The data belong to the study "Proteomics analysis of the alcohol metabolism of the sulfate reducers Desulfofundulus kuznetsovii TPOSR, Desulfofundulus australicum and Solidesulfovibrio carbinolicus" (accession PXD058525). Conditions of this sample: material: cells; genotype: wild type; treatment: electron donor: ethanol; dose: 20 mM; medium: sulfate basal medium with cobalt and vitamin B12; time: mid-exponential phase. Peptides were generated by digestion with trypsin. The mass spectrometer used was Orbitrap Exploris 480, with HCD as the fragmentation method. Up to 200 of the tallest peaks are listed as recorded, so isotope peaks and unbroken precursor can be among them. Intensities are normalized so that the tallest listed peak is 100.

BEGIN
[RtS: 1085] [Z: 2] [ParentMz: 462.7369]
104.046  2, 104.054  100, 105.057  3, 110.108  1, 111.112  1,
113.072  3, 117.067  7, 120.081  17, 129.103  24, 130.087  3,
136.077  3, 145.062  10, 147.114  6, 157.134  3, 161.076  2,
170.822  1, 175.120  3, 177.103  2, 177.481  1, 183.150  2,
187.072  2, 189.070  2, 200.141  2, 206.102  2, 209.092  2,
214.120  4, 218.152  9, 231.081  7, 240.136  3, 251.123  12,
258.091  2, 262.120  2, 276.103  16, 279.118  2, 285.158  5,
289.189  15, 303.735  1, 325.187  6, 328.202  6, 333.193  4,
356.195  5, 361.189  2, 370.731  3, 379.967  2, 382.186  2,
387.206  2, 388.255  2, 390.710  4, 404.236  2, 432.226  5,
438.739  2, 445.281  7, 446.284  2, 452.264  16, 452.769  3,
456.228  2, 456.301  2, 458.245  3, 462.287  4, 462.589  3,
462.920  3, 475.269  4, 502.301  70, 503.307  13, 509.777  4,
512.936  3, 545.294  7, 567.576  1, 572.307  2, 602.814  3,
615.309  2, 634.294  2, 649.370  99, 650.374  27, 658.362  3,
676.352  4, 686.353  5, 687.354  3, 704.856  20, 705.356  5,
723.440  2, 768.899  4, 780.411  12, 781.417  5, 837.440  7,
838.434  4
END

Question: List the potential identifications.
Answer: SGMFGGVAAK - confident

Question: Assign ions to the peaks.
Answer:
104.054: M immonium
105.057: M immonium M+1
117.067: a2
120.081: F immonium
129.103: y1-18
130.087: y1-17
145.062: b2
147.114: y1
161.076: int(GM-28)
189.070: int(GM)
200.141: y2-18
214.120: int(GGV)
218.152: y2
251.123: int(MF-28)
258.091: b3-18
262.120: int(FGG)
276.103: b3
279.118: int(MF)
285.158: int(GGVA)
289.189: y3
325.187: y7^2
361.189: int(FGGV)
388.255: y4
390.710: y8^2
445.281: y5
446.284: y5 M+1
502.301: y6
503.307: y6 M+1
649.370: y7
650.374: y7 M+1
780.411: y8
781.417: y8 M+1
837.440: y9

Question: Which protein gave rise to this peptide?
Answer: L-glutamate gamma-semialdehyde dehydrogenase (C3Y92_01280, A0A4V0YQD7, Solidesulfovibrio carbinolicus), residues 94 to 103.

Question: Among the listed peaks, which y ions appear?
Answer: y1, y2, y3, y4, y5, y6, y7, y8 and y9.

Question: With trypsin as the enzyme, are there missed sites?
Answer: Zero.

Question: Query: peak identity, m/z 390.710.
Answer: m/z 390.710 represents y8^2, namely the last 8 residues (MFGGVAAK), charge 2+.